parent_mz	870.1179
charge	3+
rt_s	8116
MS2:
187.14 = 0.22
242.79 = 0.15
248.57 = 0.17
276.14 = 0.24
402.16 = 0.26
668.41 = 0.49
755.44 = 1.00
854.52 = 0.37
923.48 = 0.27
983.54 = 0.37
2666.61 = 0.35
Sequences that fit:
#1 LYMSELTGLDAFGNLEVSPPVTVR (60%)
#2 none of these (40%)
Neutral mass: 2607.332 Da
Peak identities: 276.14 -> int AFG, 668.41 -> y6, 755.44 -> y7, 854.52 -> y8, 983.54 -> y9

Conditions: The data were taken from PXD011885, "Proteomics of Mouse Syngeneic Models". Origin (species): Mus musculus. Sample details: strain: 4T1; tumor type: breast cancer; extract: membrane-enriched fraction. The proteins underwent trypsin digestion. Run on Q Exactive, fragmented with HCD.